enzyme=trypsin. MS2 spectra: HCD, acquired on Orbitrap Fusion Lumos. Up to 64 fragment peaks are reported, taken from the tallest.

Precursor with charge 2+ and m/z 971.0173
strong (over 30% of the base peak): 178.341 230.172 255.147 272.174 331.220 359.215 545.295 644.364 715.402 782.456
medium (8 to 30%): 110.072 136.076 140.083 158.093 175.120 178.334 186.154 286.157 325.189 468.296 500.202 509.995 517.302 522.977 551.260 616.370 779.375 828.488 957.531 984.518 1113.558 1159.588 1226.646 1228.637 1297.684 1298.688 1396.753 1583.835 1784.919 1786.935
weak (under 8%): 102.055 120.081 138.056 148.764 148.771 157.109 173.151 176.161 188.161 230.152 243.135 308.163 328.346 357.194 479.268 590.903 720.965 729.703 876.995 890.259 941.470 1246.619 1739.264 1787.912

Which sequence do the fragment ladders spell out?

Neutral mass 1940.020 Da (precursor m/z 971.0173, 2+).

y ladder, read from the C-terminal end, beginning with water plus a proton (19.018):
y1 175.120: +156.102 = R
y2 272.174: +97.054 = P
y4 468.296: +196.122 = possibly P + V (order not shown)
y 782.456: +314.160 = a gap, not read here
y 984.518: +202.062 = possibly A + M, or D + S (order not shown)
y 1113.558: +129.040 = E
y 1226.646: +113.088 = L/I
y 1297.684: +71.038 = A
y 1396.753: +99.069 = V
Remainder from the last y ion to MH+: 544.27 = possibly E + W, after taking off the terminal +229.16 (order not shown)

From the N-terminus, the b series, with one proton (1.007) as its origin:
b1 359.215: +358.208 = E with the terminal +229.16
b2 545.295: +186.080 = W
b3 644.364: +99.069 = V
b4 715.402: +71.038 = A
b5 828.488: +113.086 = L/I
b6 957.531: +129.043 = E
b8 1159.588: +202.057 = possibly D + S (order not shown)
b9 1246.619: +87.031 = S

Joining the ladders at b 1246.619 and y 468.296: 227.12 = possibly A + R, or L/I + N, or Q + V (order not shown)

Partial sequence: [TMT6plex]-EWVALE{202.057}S{227.12}{196.122}PR. L = Leu or Ile.

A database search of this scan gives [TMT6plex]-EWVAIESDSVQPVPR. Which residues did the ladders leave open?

The gap of 202.057 is SD, calculated 202.059.
The gap of 227.12 is VQ, calculated 227.127.
The gap of 196.122 is PV, calculated 196.121.
Total: 1940.021 Da calculated, 1940.020 Da from the precursor.

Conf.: 0.99
Assigned peaks: y1 = 175.120; y2 = 272.174; y4 = 468.296; y7 = 782.456; y9 = 984.518; y10 = 1113.558; y11 = 1226.646; y12 = 1297.684; y13 = 1396.753; b1 = 359.215; b2 = 545.295; b3 = 644.364; b4 = 715.402; b5 = 828.488; b6 = 957.531; b8 = 1159.588; b9 = 1246.619; y1-H2O = 157.109; y1-NH3 = 158.093; y2-NH3 = 255.147; a1 = 331.220; a2 = 517.302; a3 = 616.370; internal-IE = 243.135; internal-WV = 286.157; internal-VQP = 325.189; internal-WVA = 357.194; immonium E = 102.055; intact tag = 230.172; y12 13C = 1298.688